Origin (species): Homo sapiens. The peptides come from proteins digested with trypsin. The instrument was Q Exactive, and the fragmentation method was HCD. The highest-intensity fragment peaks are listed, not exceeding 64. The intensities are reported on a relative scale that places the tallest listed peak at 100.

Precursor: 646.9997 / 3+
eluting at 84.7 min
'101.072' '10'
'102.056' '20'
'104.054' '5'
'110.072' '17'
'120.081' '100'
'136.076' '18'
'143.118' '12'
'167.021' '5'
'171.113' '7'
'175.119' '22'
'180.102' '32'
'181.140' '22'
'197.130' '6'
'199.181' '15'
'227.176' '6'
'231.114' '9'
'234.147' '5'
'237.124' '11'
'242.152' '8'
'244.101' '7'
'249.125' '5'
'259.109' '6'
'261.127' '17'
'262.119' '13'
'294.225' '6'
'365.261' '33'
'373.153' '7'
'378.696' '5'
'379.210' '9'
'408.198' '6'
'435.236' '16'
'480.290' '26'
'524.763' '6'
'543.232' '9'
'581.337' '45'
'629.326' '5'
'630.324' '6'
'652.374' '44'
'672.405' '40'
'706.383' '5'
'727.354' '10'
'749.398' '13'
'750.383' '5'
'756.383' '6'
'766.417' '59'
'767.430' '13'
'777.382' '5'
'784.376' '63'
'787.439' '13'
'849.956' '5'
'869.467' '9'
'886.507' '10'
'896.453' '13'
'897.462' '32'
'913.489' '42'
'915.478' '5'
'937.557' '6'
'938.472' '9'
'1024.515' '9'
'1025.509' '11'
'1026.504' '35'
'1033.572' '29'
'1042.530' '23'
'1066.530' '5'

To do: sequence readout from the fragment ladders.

Precursor neutral mass is 1937.977 Da (m/z 646.9997, charge state 3+).

The y-ion series, read from the C-terminus, with a start of 19.018 (water plus a proton):
y1 181.140: +162.122 = R(+6.02)
y2 294.225: +113.085 = L/I
y3 365.261: +71.036 = A
y4 480.290: +115.029 = D
y5 581.337: +101.047 = T
y6 652.374: +71.037 = A
y7 766.417: +114.043 = N
y8 913.489: +147.072 = F
y9 1042.530: +129.041 = E
Going from the last y ion to the whole peptide (MH+): 896.45 = residues left unassigned

The b ladder begins at 1.007 (a proton) and is read from the N-terminus:
b2 242.152: +241.145 = possibly L/I + Q
b3 379.210: +137.058 = H
b? 727.354: +348.144 = residues left unassigned
b? 784.376: +57.022 = G
b? 897.462: +113.086 = L/I
b? 1026.504: +129.042 = E

What the steps support is [241.145]H[348.144]GLEFNATDALR(+6.02); they leave the rest open. Mass does not tell L from I, so L stands for either.

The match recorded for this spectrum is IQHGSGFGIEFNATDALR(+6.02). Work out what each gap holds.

241.145: IQ, 241.143 by calculation
348.144: GSGF, 348.143 by calculation
The peptide's calculated mass is 1937.969 Da.

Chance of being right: 99%
Fragment matches: {"120.08": "F immonium", "784.38": "b(8)", "766.42": "y(7)", "581.34": "y(5)", "652.37": "y(6)", "913.49": "y(8)", "1026.50": "b(10)", "365.26": "y(3)", "897.46": "b(9)", "480.29": "y(4)", "1042.53": "y(9)", "181.14": "y(1)", "102.06": "E immonium", "110.07": "H immonium", "896.45": "y(8)-NH3", "749.40": "y(7)-NH3", "262.12": "internal FN", "143.12": "internal GI-CO", "1025.51": "y(9)-NH3", "727.35": "b(7)", "101.07": "Q immonium", "1024.52": "y(9)-H2O", "379.21": "b(3)", "869.47": "a(9)", "242.15": "b(2)", "171.11": "internal GI", "294.23": "y(2)", "756.38": "a(8)"}